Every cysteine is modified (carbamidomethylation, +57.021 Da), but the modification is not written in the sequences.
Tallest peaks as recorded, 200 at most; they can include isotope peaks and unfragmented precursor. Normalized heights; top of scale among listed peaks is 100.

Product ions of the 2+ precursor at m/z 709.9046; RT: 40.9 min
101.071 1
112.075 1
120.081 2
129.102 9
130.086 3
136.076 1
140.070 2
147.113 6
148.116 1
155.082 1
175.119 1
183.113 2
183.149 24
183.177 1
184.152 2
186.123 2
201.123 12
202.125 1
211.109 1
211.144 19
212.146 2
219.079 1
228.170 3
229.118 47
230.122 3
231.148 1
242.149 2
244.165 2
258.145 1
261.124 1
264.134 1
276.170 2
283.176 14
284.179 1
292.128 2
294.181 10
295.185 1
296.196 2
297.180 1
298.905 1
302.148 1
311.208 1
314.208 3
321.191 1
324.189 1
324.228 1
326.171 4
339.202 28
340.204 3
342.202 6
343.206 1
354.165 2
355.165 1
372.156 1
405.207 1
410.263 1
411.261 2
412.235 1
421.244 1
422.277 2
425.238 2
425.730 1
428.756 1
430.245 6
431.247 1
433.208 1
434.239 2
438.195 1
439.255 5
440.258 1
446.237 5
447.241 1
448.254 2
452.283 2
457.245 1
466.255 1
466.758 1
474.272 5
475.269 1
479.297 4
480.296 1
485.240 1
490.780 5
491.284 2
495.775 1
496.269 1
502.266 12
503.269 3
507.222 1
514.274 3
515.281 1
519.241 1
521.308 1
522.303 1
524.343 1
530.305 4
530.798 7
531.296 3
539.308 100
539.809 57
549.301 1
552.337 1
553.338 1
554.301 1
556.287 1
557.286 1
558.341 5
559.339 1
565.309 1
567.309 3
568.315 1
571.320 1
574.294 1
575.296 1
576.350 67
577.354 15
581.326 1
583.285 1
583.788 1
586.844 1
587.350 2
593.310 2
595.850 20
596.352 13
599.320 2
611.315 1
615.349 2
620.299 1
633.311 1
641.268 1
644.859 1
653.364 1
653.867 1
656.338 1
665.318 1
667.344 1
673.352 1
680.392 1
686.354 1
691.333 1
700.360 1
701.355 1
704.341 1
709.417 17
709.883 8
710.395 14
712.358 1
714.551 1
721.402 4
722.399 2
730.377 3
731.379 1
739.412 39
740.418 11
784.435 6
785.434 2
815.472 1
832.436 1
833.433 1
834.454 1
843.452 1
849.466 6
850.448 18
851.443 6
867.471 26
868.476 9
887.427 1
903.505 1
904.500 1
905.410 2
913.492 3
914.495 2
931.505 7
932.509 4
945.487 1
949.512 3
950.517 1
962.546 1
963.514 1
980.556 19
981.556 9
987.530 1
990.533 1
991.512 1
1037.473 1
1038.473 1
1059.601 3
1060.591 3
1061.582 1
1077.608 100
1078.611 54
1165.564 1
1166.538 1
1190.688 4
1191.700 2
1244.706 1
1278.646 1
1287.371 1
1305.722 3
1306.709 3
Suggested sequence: IDIPLQYPGKFK (prob. 99%)
Modifications: none
Calculated monoisotopic mass: 1417.7969 Da
Share of listed intensity explained: 81%
Bond coverage: 11 of 11
Neutral mass: 1417.795 Da
Explained peaks:
  147.113 y1
  294.181 y2
  422.277 y3
  479.297 y4
  576.350 y5
  739.412 y6
  867.471 y7
  434.239 y7(2+)
  980.556 y8
  490.780 y8(2+)
  1077.608 y9
  539.308 y9(2+)
  1190.688 y10
  595.850 y10(2+)
  1305.722 y11
  653.364 y11(2+)
  229.118 b2
  342.202 b3
  439.255 b4
  552.337 b5
  680.392 b6
  843.452 b7
  129.102 y1-H2O
  130.086 y1-NH3
  276.170 y2-H2O
  850.448 y7-NH3
  425.730 y7-NH3(2+)
  1060.591 y9-NH3
  530.798 y9-NH3(2+)
  211.109 b2-H2O
  324.189 b3-H2O
  421.244 b4-H2O
  201.123 a2
  314.208 a3
  411.261 a4
  524.343 a5
  155.082 internal-PG
  183.149 internal-IP-CO
  186.123 internal-GK
  211.144 internal-IP
  242.149 internal-LQ
  261.124 internal-YP
  264.134 internal-QY-CO
  283.176 internal-PGK
  292.128 internal-QY
  324.228 internal-IPL
  326.171 internal-DIP
  339.202 internal-PLQ
  430.245 internal-PGKF
  446.237 internal-YPGK
  502.266 internal-PLQY
  599.320 internal-PLQYP
  656.338 internal-PLQYPG
  101.071 immonium Q
  120.081 immonium F
  136.076 immonium Y
  148.116 y1 iso1
  184.152 internal-IP-CO iso1
  202.125 a2 iso1
  212.146 internal-IP iso1
  230.122 b2 iso1
  284.179 internal-PGK iso1
  295.185 y2 iso1
  340.204 internal-PLQ iso1
  343.206 b3 iso1
  431.247 internal-PGKF iso1
  440.258 b4 iso1
  447.241 internal-YPGK iso1
  480.296 y4 iso1
  491.284 y8(2+) iso1
  503.269 internal-PLQY iso1
  531.296 y9-NH3(2+) iso1
  539.809 y9(2+) iso1
  553.338 b5 iso1
  577.354 y5 iso1
  596.352 y10(2+) iso1
  653.867 y11(2+) iso1
  740.418 y6 iso1
  868.476 y7 iso1
  981.556 y8 iso1
  1078.611 y9 iso1
  1191.700 y10 iso1

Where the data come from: The sample: run type: standard. How were the ions fragmented? By HCD. Material: synthetic peptides.